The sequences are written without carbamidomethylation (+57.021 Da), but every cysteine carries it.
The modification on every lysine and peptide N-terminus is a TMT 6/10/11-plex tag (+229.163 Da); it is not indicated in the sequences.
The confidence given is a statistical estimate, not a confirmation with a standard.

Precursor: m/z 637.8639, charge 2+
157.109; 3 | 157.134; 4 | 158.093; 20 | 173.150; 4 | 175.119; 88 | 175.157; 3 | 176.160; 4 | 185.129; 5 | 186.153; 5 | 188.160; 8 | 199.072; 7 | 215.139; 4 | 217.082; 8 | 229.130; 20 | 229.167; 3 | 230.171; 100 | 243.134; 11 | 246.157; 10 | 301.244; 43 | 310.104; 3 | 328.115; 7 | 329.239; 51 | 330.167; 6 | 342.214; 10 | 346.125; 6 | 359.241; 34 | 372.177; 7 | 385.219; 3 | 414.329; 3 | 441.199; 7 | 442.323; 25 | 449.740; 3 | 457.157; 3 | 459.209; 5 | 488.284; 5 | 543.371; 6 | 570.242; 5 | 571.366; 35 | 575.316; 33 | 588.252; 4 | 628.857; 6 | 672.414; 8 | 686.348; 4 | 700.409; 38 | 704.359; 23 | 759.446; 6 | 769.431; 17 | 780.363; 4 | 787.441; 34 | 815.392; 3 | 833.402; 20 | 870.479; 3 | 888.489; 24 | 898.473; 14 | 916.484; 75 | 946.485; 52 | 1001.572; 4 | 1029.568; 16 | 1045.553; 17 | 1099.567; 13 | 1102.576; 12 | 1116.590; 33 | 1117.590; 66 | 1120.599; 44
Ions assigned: 157.11 y1-18, 157.13 LA-28 internal, 158.09 y1-17, 175.12 y1, 185.13 LA internal, 199.07 ES-18 internal, 215.14 LE-28 internal, 217.08 ES internal, 229.13 y2-17, 230.17 cleaved tag, 243.13 LE internal, 246.16 y2, 301.24 a1, 328.12 EES-18 internal, 329.24 b1, 330.17 SEL internal, 342.21 y3-17, 346.13 EES internal, 359.24 y3, 372.18 LEE internal, 414.33 a2, 442.32 b2, 459.21 LEES internal, 488.28 y4, 543.37 a3, 571.37 b3, 575.32 y5, 628.86 precursor-18^2+, 672.41 a4, 686.35 y6-18, 700.41 b4, 704.36 y6, 759.45 a5, 769.43 b5-18, 787.44 b5, 815.39 y7-18, 833.40 y7, 888.49 a6, 898.47 b6-18, 916.48 b6, 946.49 y8, 1001.57 a7, 1029.57 b7
Possible sequences:
1) VLEESELAR | 0.99
Mods: only the fixed ones
Chemical formula: C52[13C]4H96N13[15N]O19
Precursor error: +4.1 ppm
Intensity explained: 78%
Protein: Neurabin-2 (Ppp1r9b, Q6R891)
Position in protein: 782-790
Order not shown by the fragments: none

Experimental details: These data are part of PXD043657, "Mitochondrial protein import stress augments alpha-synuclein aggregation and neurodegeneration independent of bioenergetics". Species sampled: Mus musculus. Experimental condition: material: spinal cord, Triton X-100 insoluble fraction; extract: 0.5% Triton X-100 insoluble fraction. The enzyme used for digestion was trypsin. Measured on Orbitrap Fusion Lumos.